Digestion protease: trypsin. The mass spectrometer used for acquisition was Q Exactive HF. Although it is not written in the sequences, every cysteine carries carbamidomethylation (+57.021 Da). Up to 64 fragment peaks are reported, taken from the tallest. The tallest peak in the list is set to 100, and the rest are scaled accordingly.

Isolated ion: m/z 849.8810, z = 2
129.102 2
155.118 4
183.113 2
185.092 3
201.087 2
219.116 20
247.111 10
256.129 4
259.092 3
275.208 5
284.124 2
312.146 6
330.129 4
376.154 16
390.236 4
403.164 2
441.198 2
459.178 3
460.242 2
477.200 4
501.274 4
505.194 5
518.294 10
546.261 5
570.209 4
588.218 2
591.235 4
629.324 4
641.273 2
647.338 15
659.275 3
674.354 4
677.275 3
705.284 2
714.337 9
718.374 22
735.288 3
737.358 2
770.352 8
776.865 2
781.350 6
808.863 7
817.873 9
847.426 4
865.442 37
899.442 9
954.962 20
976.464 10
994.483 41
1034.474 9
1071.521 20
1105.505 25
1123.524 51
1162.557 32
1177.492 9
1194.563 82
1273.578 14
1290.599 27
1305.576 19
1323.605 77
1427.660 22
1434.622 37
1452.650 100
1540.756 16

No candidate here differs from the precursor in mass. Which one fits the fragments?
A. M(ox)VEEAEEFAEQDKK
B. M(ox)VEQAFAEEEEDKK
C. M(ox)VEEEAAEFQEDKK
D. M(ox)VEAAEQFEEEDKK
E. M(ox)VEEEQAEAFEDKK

A, M(ox)VEEAEEFAEQDKK. Tally of matched b and y ions: 14 for A, 6 for B, 11 for C, 6 for D and 8 for E.

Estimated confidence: very strong, 99%
Peak labels: 275.208 is y2 | 390.236 is y3 | 518.294 is y4 | 647.338 is y5 | 718.374 is y6 | 865.442 is y7 | 994.483 is y8 | 1123.524 is y9 | 1194.563 is y10 | 1323.605 is y11 | 1452.650 is y12 | 247.111 is b2 | 376.154 is b3 | 505.194 is b4 | 129.102 is y1-H2O | 629.324 is y5-H2O | 847.426 is y7-H2O | 183.113 is b2-CH4SO | 441.198 is b4-CH4SO | 219.116 is a2 | 477.200 is a4 | 201.087 is EA internal | 259.092 is EE internal | 330.129 is EEA internal